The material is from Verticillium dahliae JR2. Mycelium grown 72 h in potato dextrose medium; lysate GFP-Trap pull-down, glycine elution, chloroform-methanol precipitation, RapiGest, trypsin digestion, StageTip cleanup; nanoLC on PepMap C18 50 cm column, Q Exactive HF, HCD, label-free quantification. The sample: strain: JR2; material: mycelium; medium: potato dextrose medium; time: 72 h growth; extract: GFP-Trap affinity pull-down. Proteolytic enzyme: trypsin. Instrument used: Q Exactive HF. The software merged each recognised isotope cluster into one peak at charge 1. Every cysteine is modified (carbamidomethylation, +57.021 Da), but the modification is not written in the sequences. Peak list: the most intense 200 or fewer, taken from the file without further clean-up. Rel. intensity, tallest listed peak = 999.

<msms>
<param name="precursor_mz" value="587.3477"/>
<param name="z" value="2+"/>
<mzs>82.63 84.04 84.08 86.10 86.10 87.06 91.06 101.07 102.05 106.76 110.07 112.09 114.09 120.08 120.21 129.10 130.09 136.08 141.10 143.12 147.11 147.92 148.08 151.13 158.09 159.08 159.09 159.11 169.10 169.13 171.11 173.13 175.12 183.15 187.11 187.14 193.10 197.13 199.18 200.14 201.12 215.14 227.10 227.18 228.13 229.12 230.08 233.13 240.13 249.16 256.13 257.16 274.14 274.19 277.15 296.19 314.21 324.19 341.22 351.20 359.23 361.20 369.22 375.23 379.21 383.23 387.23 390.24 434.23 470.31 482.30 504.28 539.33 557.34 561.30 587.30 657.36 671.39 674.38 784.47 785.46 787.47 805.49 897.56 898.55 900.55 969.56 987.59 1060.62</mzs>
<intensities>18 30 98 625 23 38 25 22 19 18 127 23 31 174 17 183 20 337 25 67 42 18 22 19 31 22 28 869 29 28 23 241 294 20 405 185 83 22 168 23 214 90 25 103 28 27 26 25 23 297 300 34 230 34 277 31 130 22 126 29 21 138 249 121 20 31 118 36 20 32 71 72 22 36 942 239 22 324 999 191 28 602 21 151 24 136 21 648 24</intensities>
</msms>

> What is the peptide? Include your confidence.
SVSLLLGETVR (confidence 99%)

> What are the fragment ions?
84.04 imm(E-H2O), 86.10 imm(L/I), 102.05 imm(E), 112.09 imm(R-NH3), 143.12 internal-LG-CO, 158.09 y1-NH3, 159.11 a2, 169.10 b2-H2O, 171.11 internal-LG, 173.13 internal-SL-CO, 175.12 y1, 187.11 b2, 199.18 internal-LL-CO, 201.12 internal-SL, 227.18 internal-LL, 256.13 b3-H2O, 257.16 y2-NH3, 274.14 b3, 274.19 y2, 296.19 internal-SLL-H2O, 314.21 internal-SLL, 359.23 a4, 369.22 b4-H2O, 375.23 y3, 387.23 b4, 482.30 b5-H2O, 504.28 y4, 561.30 y5, 657.36 y6-NH3, 674.38 y6, 787.47 y7, 900.55 y8, 987.59 y9

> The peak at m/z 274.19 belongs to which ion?
At m/z 274.19: y2, corresponding to the last 2 residues (VR), charge 1+.

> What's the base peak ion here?
The peak at m/z 674.38 comes from y6, that is, the last 6 residues (LGETVR), charge 1+.

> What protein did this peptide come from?
Sulfate adenylyltransferase (MET3, A0A2J8BT29), residues 429 to 439.